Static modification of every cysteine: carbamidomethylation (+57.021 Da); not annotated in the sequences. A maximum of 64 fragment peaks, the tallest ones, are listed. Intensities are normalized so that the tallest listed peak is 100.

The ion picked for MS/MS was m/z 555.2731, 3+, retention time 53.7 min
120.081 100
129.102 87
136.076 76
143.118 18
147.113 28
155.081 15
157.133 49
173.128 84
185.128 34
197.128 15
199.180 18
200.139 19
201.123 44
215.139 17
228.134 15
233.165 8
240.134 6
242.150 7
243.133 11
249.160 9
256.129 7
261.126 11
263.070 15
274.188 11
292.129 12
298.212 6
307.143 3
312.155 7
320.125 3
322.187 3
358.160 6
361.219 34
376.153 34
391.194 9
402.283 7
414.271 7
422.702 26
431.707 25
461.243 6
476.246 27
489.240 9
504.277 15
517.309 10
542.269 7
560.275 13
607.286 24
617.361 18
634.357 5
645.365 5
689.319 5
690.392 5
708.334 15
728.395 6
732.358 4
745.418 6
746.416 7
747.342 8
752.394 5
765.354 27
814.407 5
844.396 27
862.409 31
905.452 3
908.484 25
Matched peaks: a2 at 157.133 | b2 at 185.128 | PGT internal at 256.129 | y2 at 274.188 | b3 at 298.212 | DLE internal at 358.160 | y3 at 361.219 | LM[Oxidation]D internal at 376.153 | y8-H2O(2+) at 422.702 | y8(2+) at 431.707 | y4 at 476.246 | ILM[Oxidation]D internal at 489.240 | b5-H2O at 542.269 | b5 at 560.275 | y5 at 607.286 | y6 at 708.334 | y7-H2O at 747.342 | y7 at 765.354 | y8-H2O at 844.396 | y8 at 862.409
Call: AILM[Oxidation]DLEPGTMDSVR, probability 99%
Modified residues: oxidation on M4
Molecular formula: C69H118N18O25S2
Precursor mass error: +1.1 ppm
Explained intensity: 35%
Bond coverage: 10 of 14
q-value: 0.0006
Order not fixed by the main ion series: A1-I2, M4-D5, L6-E7, V14-R15

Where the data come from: Proteins were digested with trypsin. The instrument was Q Exactive HF.